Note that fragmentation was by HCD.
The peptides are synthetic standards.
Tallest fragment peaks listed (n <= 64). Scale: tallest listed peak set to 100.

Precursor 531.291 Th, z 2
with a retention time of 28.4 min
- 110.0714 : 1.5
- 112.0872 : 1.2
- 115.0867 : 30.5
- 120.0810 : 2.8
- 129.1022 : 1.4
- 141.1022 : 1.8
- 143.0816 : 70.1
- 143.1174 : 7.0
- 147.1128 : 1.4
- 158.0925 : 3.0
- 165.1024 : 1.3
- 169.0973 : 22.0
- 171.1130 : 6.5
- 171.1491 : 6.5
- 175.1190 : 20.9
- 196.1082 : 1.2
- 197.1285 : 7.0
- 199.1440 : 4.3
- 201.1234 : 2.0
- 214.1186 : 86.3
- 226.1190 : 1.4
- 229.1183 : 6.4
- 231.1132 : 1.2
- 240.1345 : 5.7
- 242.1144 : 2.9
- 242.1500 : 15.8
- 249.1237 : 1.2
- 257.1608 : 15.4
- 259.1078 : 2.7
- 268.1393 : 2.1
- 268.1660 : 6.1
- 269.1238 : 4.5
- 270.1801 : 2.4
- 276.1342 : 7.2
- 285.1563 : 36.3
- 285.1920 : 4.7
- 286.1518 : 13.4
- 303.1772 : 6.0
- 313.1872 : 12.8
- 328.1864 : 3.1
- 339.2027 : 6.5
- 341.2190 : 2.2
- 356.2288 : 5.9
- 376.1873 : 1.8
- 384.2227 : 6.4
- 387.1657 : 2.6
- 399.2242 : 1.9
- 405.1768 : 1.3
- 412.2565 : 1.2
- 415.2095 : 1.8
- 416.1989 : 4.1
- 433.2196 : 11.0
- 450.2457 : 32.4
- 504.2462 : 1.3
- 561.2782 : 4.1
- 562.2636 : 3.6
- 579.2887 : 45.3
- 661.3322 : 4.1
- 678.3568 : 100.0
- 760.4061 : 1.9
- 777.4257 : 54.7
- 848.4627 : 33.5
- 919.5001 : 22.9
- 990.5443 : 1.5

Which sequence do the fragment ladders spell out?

The precursor ion (m/z 531.291, charge 2+) has a neutral mass of 1060.567 Da.

y ions in order from the C-terminus, measured from water plus a proton (19.018):
y1 175.1190: +156.1012 = R
y2 303.1772: +128.0582 = Q
y3 450.2457: +147.0685 = F
y4 579.2887: +129.0430 = E
y5 678.3568: +99.0681 = V
y6 777.4257: +99.0689 = V
y7 848.4627: +71.0370 = A
y8 919.5001: +71.0374 = A
y9 990.5443: +71.0442 = A
Between the last y ion and the whole peptide (MH+): 71.03 = A

Beginning at a proton (1.007), read the b ions from the N-terminus:
b2 143.0816: +142.0743 = possibly A + A
b3 214.1186: +71.0370 = A
b4 285.1563: +71.0377 = A
b5 384.2227: +99.0664 = V

The peptide assignment is AAAAVVEFQR, for which the calculated mass is 1060.567 Da.

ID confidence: high
Fragment ions:
175.1190	y1 +R
303.1772	y2 +Q
450.2457	y3 +F
579.2887	y4 +E
678.3568	y5 +V
777.4257	y6 +V
848.4627	y7 +A
919.5001	y8 +A
990.5443	y9 +A
143.0816	b2 +AA
214.1186	b3 +A
285.1563	b4 +A
384.2227	b5 +V
158.0925	y1-NH3
286.1518	y2-NH3
433.2196	y3-NH3
561.2782	y4-H2O
562.2636	y4-NH3
661.3322	y5-NH3
760.4061	y6-NH3
196.1082	b3-H2O
115.0867	a2
257.1608	a4
356.2288	a5
143.1174	AV-CO internal
171.1130	AV internal
171.1491	VV-CO internal
199.1440	VV internal
201.1234	VE-CO internal
229.1183	VE internal
242.1500	AAV internal
270.1801	AVV internal
276.1342	FQ internal
313.1872	AAAV internal
328.1864	VVE internal
341.2190	AAVV internal
376.1873	VEF internal
387.1657	EFQ-H2O internal
399.2242	AVVE internal
405.1768	EFQ internal
504.2462	VEFQ internal
112.0872	imm. R-NH3
120.0810	imm. F